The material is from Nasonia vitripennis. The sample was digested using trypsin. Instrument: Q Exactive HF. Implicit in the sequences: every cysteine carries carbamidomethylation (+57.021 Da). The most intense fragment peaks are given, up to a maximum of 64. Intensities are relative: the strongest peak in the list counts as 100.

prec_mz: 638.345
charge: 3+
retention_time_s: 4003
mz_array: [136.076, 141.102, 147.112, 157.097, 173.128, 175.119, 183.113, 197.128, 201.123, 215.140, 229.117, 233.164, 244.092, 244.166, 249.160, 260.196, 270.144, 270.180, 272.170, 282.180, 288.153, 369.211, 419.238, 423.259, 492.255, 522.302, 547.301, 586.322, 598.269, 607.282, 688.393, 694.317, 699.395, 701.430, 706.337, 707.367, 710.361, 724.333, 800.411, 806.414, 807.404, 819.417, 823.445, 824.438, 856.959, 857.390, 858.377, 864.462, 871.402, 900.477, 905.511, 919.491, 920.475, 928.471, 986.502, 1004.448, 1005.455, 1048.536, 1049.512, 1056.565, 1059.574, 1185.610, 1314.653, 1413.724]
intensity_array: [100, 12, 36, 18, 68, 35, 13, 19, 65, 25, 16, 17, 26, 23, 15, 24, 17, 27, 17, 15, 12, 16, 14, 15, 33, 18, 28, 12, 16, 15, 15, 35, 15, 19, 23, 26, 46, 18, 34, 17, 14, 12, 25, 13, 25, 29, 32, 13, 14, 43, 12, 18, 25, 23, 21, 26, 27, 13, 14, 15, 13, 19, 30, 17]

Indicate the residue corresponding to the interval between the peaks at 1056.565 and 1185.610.
Measured gap 129.045 versus residue mass 129.043: a match to glutamate (E).

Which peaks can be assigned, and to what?
| m/z | ion |
|---|---|
| 147.112 | y1 +K |
| 260.196 | y2 +I |
| 423.259 | y3 +Y |
| 586.322 | y4 +Y |
| 928.471 | y7 +NDI |
| 1056.565 | y8 +K |
| 1185.610 | y9 +E |
| 1314.653 | y10 +E |
| 1413.724 | y11 +V |
| 707.367 | y11++ |
| 800.411 | y13++ +SV |
| 856.959 | y14++ +L |
| 900.477 | y15++ +S |
| 201.123 | b2 +IS |
| 183.113 | b2-H2O |
| 173.128 | a2 |
| 270.144 | internal SLS-H2O |
| 288.153 | internal SLS |
| 136.076 | immonium Y |

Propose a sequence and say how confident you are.
ISLSVVEEKNDIYYIK 99%

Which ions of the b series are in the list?
b2.

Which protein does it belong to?
non-specific serine/threonine protein kinase (A0A7M7T6N7), residues 588 to 603; it is shared, with other genes numbering 9.